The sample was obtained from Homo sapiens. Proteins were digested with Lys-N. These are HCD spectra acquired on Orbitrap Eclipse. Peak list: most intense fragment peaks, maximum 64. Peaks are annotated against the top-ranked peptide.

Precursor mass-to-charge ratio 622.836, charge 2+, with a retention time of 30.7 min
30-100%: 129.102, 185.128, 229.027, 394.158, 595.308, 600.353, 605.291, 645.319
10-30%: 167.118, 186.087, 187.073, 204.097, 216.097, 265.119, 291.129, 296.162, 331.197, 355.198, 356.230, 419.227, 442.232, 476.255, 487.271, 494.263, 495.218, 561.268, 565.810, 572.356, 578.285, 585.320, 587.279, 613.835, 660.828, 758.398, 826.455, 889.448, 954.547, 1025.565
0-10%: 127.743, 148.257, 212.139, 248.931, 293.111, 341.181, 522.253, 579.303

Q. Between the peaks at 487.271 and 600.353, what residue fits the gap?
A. They sit 113.082 apart, and that matches leucine or isoleucine (L/I) (residue mass 113.084).

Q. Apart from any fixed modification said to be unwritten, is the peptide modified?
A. Modifications to report: none.

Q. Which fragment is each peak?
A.
y2-18 186.087
y2-17 187.073
y2 204.097
y3 291.129
int PEK 355.198
b4 356.230
y4 419.227
int PEKS 442.232
b5 487.271
a6 572.356
b11^2+ 585.320
b6 600.353
precursor-18^2+ 613.835
y6 645.319
y7 758.398
b8 826.455
y8 889.448
b9 954.547

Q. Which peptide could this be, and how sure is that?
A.
1. KGGIMLPEKSQG [0.99]

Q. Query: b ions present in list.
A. b4, b5, b6, b8, b9 and b11.

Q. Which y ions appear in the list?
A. y2, y3, y4, y6, y7 and y8.